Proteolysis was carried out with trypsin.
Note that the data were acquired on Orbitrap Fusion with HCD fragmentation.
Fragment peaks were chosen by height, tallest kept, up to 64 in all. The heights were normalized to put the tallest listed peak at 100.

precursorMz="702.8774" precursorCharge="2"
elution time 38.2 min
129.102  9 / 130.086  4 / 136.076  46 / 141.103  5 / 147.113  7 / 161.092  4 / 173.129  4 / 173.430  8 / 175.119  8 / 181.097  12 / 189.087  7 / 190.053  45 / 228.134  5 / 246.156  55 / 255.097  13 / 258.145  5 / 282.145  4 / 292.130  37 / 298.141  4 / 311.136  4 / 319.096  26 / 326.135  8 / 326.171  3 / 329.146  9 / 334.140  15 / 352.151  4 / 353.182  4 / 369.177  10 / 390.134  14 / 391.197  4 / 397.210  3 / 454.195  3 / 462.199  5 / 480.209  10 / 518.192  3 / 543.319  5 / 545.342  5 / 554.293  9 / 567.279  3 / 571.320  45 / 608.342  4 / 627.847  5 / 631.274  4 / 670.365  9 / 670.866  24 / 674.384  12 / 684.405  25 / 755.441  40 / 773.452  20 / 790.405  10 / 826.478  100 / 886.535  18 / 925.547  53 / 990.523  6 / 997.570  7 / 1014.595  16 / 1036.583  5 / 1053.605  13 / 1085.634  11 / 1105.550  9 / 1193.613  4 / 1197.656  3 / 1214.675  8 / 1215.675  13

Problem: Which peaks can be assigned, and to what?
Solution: 175.119 -> y1+, 246.156 -> y2+, 571.320 -> y5+, 684.405 -> y6+, 755.441 -> y7+, 826.478 -> y8+, 925.547 -> y9+, 1053.605 -> y10+, 189.087 -> b2+, 352.151 -> b3+, 480.209 -> b4+, 554.293 -> y5-NH3+, 1036.583 -> y10-NH3+, 334.140 -> b3-H2O+, 462.199 -> b4-H2O+, 161.092 -> a2+, 228.134 -> internal-QV, 292.130 -> internal-YQ, 326.171 -> internal-PLD, 391.197 -> internal-YQV, 397.210 -> internal-PLDA, 136.076 -> imm(Y)

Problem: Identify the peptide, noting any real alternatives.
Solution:
  STYQVAALPLDAR: almost certain, 99%

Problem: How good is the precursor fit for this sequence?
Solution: The m/z calculates to 702.8777, so the error is -0.4 ppm.

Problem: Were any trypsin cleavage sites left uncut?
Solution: The peptide contains none.

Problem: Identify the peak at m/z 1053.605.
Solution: The m/z 1053.605 peak is y10+, meaning the last 10 residues (QVAALPLDAR), charge 1+.

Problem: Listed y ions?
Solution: y1, y2, y5, y6, y7, y8, y9 and y10.